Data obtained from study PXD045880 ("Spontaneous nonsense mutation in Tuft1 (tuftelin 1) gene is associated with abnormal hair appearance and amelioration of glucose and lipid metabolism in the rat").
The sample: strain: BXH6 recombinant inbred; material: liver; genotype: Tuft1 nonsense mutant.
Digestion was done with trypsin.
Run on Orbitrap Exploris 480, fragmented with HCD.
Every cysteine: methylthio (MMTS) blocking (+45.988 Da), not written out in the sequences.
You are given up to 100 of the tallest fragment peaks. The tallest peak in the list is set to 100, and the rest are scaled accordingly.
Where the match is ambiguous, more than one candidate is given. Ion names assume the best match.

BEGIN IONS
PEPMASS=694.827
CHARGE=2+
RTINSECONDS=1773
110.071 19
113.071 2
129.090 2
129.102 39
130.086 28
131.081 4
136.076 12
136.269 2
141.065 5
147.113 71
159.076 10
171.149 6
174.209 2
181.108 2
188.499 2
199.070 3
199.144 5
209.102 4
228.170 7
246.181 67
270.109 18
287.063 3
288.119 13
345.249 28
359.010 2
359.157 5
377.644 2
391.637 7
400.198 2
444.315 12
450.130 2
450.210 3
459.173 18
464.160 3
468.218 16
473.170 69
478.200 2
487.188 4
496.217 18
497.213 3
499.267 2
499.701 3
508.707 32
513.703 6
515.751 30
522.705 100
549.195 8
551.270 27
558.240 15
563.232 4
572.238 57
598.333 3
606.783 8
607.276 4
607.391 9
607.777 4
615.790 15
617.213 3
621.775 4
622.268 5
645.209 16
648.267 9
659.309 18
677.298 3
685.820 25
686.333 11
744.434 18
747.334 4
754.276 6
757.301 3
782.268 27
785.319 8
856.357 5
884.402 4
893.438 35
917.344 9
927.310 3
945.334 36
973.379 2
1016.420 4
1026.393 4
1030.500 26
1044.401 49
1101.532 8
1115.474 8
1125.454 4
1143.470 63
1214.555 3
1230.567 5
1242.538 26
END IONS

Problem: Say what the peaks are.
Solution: 147.11: y1+, 246.18: y2+, 345.25: y3+, 444.32: y4+, 744.43: y6+, 893.44: y7+, 1030.50: y8+, 515.75: y8++, 1101.53: y9+, 551.27: y9++, 1230.57: y10+, 615.79: y10++, 659.31: y11++, 159.08: b2+, 288.12: b3+, 359.16: b4+, 496.22: b5+, 645.21: b6+, 782.27: b7+, 391.64: b7++, 945.33: b8+, 473.17: b8++, 1044.40: b9+, 522.71: b9++, 1143.47: b10+, 572.24: b10++, 1242.54: b11+, 621.78: b11++, 129.10: y1-H2O+, 130.09: y1-NH3+, 228.17: y2-H2O+, 606.78: y10-H2O++, 607.28: y10-NH3++, 141.07: b2-H2O+, 270.11: b3-H2O+, 478.20: b5-H2O+, 1026.39: b9-H2O+, 513.70: b9-H2O++, 1125.45: b10-H2O+, 563.23: b10-H2O++, 131.08: a2+, 468.22: a5+, 617.21: a6+, 754.28: a7+, 917.34: a8+, 1115.47: a10+, 685.82: precursor-H2O++, 171.15: internal VV-CO, 181.11: internal AH-CO, 199.14: internal VV, 209.10: internal AH, 287.06: internal HC, 400.20: internal HYV, 499.27: internal HYVV, 549.20: internal CHYV, 110.07: Imm-H, 136.08: Imm-Y, 607.78: y10-NH3++ isotope

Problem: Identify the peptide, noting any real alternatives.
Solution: ASEAHCHYVVVK
Est. probability: 0.99
Could also be: n/a

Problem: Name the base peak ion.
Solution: Ion b9++ is the peak at m/z 522.705: the first 9 residues (ASEAHCHYV), charge 2+.